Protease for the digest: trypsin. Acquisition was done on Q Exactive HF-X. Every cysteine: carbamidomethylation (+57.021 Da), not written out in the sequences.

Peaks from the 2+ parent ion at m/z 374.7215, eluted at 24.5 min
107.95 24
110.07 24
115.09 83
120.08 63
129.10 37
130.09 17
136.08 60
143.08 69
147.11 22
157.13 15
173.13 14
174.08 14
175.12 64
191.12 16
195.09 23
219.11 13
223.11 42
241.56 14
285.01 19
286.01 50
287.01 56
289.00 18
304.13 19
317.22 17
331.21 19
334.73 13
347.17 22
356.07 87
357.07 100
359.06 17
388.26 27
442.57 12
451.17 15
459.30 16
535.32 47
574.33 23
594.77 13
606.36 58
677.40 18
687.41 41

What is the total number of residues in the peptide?
8 residues long.

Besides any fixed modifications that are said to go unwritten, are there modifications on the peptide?
None to report.

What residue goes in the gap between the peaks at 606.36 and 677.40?
The step is 71.04; alanine (A) has residue mass 71.04 and matches it.

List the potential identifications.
{"AAAFAGIK": "99%"}

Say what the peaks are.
{"115.09": "a2", "143.08": "b2", "120.08": "Imm-F", "606.36": "y6", "535.32": "y5", "129.10": "y1-H2O", "388.26": "y4", "147.11": "y1", "347.17": "internal AFAG", "677.40": "y7", "130.09": "y1-NH3", "317.22": "y3"}